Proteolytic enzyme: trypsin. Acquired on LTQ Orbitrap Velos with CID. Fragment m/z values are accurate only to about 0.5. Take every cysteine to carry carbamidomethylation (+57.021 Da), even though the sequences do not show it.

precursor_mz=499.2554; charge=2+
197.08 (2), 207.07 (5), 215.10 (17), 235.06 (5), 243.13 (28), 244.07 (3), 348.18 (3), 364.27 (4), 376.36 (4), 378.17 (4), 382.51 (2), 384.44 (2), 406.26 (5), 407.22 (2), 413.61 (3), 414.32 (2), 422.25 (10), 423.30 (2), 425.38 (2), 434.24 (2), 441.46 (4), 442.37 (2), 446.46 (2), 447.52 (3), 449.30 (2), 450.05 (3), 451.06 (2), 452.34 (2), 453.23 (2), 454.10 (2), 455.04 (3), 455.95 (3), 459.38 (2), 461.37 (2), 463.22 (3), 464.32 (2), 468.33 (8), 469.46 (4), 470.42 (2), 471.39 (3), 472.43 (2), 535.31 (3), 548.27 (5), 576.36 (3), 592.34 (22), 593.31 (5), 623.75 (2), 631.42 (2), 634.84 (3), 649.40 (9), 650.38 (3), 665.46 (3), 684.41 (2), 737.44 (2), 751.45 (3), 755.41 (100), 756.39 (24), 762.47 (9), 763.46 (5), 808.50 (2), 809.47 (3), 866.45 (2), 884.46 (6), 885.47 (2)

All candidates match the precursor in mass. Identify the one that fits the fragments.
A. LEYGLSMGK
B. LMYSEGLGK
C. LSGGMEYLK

Candidate A.

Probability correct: 99%
Peak assignments: 215.10: a2, 243.13: b2, 406.26: b3, 422.25: y4, 423.30: y4 iso1, 463.22: b4, 535.31: y5, 576.36: b5, 592.34: y6, 593.31: y6 iso1, 737.44: y7-H2O, 755.41: y7, 756.39: y7 iso1, 866.45: y8-H2O, 884.46: y8, 885.47: y8 iso1